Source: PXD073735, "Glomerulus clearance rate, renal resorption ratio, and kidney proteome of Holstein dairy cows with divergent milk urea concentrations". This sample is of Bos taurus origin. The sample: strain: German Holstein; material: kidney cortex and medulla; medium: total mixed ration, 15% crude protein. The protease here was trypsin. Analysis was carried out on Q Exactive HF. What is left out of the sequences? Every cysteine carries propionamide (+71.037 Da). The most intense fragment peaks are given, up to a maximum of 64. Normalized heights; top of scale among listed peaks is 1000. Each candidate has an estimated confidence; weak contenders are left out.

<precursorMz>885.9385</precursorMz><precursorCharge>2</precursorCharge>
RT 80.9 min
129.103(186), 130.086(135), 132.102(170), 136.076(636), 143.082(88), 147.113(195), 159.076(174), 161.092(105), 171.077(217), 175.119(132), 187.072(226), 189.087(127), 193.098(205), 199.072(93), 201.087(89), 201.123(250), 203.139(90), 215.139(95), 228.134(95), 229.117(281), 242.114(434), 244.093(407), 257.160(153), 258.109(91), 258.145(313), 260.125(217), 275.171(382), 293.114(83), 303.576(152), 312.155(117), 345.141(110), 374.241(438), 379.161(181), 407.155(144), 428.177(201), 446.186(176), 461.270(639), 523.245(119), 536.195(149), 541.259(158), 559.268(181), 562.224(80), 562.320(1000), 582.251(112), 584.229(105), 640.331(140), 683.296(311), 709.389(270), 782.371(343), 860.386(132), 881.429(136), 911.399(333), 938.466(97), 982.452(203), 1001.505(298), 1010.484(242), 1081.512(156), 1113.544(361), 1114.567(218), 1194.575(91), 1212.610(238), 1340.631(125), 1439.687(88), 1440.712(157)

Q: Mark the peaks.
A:
| m/z | ion |
|---|---|
| 132.10 | y1 |
| 161.09 | a2 |
| 171.08 | b2-H2O |
| 189.09 | b2 |
| 203.14 | y2 |
| 242.11 | b3-H2O |
| 258.11 | AAD internal |
| 260.13 | b3 |
| 345.14 | SAAD internal |
| 428.18 | b5-H2O |
| 446.19 | b5 |
| 541.26 | b6-H2O |
| 559.27 | b6 |
| 640.33 | b7-H2O |
| 1113.54 | y10 |
| 1212.61 | y11 |
| 1340.63 | b13 |
| 1439.69 | b14 |
| 1440.71 | y13 |

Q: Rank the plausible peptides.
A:
#1 TSAADLVTETDHVVEAL - 0.99

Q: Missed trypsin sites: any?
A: None present.

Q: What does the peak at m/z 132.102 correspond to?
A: The identity of the m/z 132.102 peak is y1: the last residue (L), charge 1+.